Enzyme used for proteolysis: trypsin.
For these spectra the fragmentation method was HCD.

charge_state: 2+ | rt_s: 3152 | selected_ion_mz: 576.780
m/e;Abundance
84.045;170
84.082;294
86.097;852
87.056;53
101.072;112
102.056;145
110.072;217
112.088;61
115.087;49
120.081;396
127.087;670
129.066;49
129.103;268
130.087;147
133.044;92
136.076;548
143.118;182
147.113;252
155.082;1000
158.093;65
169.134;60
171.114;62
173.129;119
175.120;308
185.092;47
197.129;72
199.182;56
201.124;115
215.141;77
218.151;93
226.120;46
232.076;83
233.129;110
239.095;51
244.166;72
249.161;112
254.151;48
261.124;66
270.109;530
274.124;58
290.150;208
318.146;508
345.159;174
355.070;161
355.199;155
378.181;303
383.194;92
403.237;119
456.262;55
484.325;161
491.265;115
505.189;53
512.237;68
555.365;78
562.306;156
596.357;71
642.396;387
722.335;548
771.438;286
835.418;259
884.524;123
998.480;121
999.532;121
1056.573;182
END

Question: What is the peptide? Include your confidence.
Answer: GPYIC[Carbamidomethyl]ALC[Carbamidomethyl]AK (prob. 99%)

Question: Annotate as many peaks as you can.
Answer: 84.082 K-NH3 immonium; 86.097 L/I immonium; 127.087 a2; 129.103 y1-H2O; 130.087 y1-NH3; 133.044 C(cam) immonium; 136.076 Y immonium; 147.113 y1; 155.082 b2; 201.124 y2-NH3; 218.151 y2; 232.076 C[Carbamidomethyl]A internal; 233.129 PY-CO internal; 261.124 PY internal; 274.124 IC[Carbamidomethyl] internal; 290.150 a3; 318.146 b3; 345.159 IC[Carbamidomethyl]A internal; 378.181 y3; 491.265 y4; 505.189 C[Carbamidomethyl]ALC[Carbamidomethyl] internal; 562.306 y5; 722.335 y6; 835.418 y7; 998.480 y8

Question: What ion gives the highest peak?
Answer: The ion b2 accounts for m/z 155.082: the first 2 residues (GP), charge 1+.

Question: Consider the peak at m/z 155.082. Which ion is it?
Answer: The ion at m/z 155.082 is b2, corresponding to the first 2 residues (GP), charge 1+.

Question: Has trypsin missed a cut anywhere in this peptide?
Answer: No missed sites.

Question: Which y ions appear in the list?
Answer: y1, y2, y3, y4, y5, y6, y7 and y8.